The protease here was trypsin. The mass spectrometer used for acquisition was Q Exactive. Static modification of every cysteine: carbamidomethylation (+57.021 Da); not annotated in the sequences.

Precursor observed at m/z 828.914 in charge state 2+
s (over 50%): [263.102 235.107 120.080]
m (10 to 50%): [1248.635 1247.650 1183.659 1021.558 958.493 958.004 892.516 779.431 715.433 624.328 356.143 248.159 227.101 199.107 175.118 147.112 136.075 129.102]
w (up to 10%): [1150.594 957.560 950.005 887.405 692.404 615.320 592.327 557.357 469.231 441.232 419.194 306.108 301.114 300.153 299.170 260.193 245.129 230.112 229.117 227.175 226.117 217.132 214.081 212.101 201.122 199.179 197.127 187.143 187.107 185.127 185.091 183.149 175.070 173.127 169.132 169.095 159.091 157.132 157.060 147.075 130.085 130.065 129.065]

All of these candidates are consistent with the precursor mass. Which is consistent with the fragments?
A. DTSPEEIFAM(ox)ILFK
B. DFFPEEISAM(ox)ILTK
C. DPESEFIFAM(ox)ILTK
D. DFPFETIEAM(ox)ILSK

Option B, DFFPEEISAM(ox)ILTK.

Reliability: very high
Ion assignments: 120.080 -> imm(F), 129.102 -> y1-H2O, 130.085 -> y1-NH3, 147.112 -> y1, 173.127 -> internal-IS-CO, 199.107 -> internal-PE-CO, 199.179 -> internal-IL-CO, 201.122 -> internal-IS, 217.132 -> internal-FP-CO, 227.101 -> internal-PE, 227.175 -> internal-IL, 235.107 -> a2, 245.129 -> internal-FP, 248.159 -> y2, 263.102 -> b2, 306.108 -> internal-SAM(ox), 356.143 -> internal-PEE, 419.194 -> internal-ISAM(ox), 469.231 -> internal-PEEI, 592.327 -> y11-CH4SO++, 615.320 -> y11-H2O++, 624.328 -> y11++, 692.404 -> y6, 715.433 -> y7-CH4SO, 779.431 -> y7, 892.516 -> y8, 957.560 -> y9-CH4SO, 1021.558 -> y9, 1150.594 -> y10, 1183.659 -> y11-CH4SO, 1247.650 -> y11